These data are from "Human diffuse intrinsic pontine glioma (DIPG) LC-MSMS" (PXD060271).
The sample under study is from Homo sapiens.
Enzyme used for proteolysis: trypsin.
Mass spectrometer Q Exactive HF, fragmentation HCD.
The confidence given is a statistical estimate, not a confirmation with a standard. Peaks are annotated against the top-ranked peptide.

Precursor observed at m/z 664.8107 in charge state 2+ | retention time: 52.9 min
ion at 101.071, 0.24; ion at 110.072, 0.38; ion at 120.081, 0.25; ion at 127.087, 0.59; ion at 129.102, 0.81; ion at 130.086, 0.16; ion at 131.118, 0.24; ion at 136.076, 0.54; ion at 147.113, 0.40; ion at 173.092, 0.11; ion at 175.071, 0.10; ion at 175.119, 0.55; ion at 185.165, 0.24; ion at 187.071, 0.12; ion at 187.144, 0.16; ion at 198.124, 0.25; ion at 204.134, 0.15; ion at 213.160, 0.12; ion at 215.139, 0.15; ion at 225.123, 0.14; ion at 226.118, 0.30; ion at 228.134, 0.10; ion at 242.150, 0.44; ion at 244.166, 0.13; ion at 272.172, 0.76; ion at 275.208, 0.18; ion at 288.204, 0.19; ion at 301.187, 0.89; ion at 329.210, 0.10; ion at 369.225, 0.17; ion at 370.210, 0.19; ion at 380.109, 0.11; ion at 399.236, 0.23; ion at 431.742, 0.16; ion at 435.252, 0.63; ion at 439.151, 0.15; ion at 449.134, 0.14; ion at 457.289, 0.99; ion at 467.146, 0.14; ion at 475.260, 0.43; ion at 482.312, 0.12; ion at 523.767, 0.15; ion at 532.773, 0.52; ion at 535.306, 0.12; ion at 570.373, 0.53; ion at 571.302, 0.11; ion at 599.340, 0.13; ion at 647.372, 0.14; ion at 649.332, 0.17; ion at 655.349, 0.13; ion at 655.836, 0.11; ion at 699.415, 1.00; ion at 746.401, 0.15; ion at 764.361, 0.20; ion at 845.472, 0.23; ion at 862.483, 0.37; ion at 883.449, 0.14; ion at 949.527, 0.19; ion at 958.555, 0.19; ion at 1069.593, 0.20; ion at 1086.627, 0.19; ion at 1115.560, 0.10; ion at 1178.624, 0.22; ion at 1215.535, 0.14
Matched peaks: 147.113 [y1]; 204.134 [y2]; 301.187 [y3]; 457.289 [y4]; 570.373 [y5]; 699.415 [y6]; 862.483 [y7]; 431.742 [y7²⁺]; 475.260 [y8²⁺]; 532.773 [y9²⁺]; 1215.535 [y10]; 380.109 [b3]; 467.146 [b4]; 129.102 [y1-H2O]; 130.086 [y1-NH3]; 523.767 [y9-H2O²⁺]; 449.134 [b4-H2O]; 439.151 [a4]; 399.236 [internal-EIR]; 136.076 [immonium Y]
Call: LC(triox)DSYEIRPGK
Confidence: 90%
Mods: trioxidation on C2; Theoretical neutral mass: 1327.6078 Da; Error: -0.7 ppm; Bonds covered: 10 of 10; Observed mass: 1327.607 Da; Stretches of unproven order: none